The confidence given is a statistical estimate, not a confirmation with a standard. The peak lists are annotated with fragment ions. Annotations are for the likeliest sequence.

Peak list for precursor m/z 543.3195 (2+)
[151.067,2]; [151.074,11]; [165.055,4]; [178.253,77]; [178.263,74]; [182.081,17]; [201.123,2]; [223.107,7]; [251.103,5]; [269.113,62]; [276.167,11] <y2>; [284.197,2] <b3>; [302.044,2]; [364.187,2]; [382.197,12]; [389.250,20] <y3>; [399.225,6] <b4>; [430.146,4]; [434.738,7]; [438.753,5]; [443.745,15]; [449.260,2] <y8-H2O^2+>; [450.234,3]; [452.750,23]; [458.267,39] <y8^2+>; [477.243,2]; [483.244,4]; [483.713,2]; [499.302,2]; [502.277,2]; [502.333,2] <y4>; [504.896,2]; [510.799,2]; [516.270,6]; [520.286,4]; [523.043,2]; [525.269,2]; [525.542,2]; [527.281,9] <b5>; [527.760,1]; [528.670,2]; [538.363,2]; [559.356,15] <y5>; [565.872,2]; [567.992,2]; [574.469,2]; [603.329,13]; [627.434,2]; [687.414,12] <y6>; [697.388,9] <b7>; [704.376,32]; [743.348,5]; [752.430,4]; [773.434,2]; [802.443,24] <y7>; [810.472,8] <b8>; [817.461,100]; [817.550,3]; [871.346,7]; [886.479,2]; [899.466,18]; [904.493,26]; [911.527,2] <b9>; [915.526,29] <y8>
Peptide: AVIDQGLITR
Confidence in the match: confident
Formula: C47H84N14O15; Theoretical neutral mass: 1084.6241 Da; Error: +0.4 ppm; Organism: Homo sapiens
Probable co-eluting peptide: SVM(+15.99)RLTISY [z=2] - y1 182.081, y2 269.113, y3 382.197, y4 483.244, b5 603.329, b6 704.376, y6 752.430, b7 817.461, y7 899.466, b8 904.493

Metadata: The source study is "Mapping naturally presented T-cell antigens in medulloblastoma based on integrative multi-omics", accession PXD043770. Sample species: Homo sapiens. Sample details: material: brain tumor tissue; clinical group: medulloblastoma; extract: HLA class I immunoprecipitation (W6/32). Protease treatment was omitted before the peptides were measured. Spectra were acquired by CID fragmentation; the instrument was Orbitrap Fusion Lumos.